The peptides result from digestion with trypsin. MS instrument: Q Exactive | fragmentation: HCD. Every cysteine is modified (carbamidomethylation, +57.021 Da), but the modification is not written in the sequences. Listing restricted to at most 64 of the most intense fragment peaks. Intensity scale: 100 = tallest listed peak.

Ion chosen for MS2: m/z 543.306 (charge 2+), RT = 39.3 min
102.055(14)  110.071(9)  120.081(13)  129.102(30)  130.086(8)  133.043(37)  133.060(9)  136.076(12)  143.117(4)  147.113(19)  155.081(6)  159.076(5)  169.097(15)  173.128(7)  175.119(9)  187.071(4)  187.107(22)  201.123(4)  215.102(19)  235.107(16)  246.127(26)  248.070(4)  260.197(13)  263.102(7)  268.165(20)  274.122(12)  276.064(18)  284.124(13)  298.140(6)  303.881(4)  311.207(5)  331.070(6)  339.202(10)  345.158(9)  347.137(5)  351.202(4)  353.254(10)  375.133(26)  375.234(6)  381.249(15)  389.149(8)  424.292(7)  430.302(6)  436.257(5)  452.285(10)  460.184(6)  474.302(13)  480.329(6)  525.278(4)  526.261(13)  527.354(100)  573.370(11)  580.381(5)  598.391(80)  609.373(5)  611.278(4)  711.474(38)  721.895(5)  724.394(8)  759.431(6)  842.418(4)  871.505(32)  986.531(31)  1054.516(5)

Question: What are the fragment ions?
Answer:
y1	147.113
y2	260.197
y4	430.302
y5	527.354
y6	598.391
y7	711.474
y8	871.505
y8 2+	436.257
y9	986.531
b2	215.102
b3	375.133
y1-H2O	129.102
y1-NH3	130.086
a2	187.107
a3	347.137
internal-PG	155.081
internal-AP	169.097
internal-CL-CO	246.127
internal-N(deam)C-CO	248.070
internal-PGL	268.165
internal-CL	274.122
internal-N(deam)C	276.064
internal-LAPG	339.202
internal-CLA	345.158
internal-PGLI	381.249
internal-N(deam)CL	389.149
internal-N(deam)CLA	460.184
immonium C(cam)	133.043

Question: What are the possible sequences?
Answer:
- VN(deam)CLAPGLIK (prob. 0.99)

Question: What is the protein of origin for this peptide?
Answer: Putative dehydrogenase/reductase SDR family member 4-like 1 (DHRS4L1, P0CG22), residues 210 to 219 (other genes whose proteins hold it: 1).

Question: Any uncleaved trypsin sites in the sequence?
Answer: Zero.

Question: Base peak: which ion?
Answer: It is y5 at m/z 527.354: the last 5 residues (PGLIK), charge 1+.